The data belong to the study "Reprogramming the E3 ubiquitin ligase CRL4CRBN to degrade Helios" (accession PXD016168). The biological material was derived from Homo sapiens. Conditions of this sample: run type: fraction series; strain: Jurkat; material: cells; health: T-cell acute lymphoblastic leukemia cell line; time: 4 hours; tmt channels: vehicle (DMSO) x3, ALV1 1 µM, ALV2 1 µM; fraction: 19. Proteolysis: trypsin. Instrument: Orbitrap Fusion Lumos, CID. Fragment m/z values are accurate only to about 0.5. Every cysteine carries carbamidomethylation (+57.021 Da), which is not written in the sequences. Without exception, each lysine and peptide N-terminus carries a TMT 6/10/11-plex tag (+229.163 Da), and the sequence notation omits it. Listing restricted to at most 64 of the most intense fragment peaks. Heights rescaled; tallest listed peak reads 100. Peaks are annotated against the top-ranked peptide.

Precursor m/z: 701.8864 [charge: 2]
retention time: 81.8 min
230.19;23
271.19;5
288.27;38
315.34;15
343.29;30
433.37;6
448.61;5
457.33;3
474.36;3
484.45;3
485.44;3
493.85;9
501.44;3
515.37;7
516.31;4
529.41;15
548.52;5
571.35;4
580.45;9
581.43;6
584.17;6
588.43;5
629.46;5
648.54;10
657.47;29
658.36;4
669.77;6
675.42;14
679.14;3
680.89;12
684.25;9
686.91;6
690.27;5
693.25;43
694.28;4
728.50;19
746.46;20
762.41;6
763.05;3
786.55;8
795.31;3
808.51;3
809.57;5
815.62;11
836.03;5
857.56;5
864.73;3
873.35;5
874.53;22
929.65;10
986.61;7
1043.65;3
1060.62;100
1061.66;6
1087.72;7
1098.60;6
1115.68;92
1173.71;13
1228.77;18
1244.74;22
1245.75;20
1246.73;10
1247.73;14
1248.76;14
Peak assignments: y2 +LR (288.27) | y4 +GE (474.36) | y5 +N (588.43) | y6 +S (675.42) | y7 +A (746.46) | y8 +Q (874.53) | y9 +W (1060.62) | b1 +I (343.29) | b2 +W (529.41) | b3 +Q (657.47) | b4 +A (728.50) | b5 +S (815.62) | b6 +N (929.65) | b7 +G (986.61) | b8 +E (1115.68) | b9 +L (1228.77) | y2-NH3 (271.19) | y4-NH3 (457.33) | y5-NH3 (571.35) | y8-NH3 (857.56) | y9-NH3 (1043.65) | b8-NH3 (1098.60) | a1 (315.34) | a2 (501.44) | a3 (629.46) | a8 (1087.72) | precursor-H2O^2 (693.25) | y9 13C (1061.66)
Best hit: IWQASNGELR
P(correct): 0.99
Modifications: only the fixed ones | Molecular formula: C59[13C]4H100N17[15N]O18 | Precursor mass error: +1.1 ppm | Backbone bonds with an ion: 9 of 9 | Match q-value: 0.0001 | Measured neutral mass: 1401.758 Da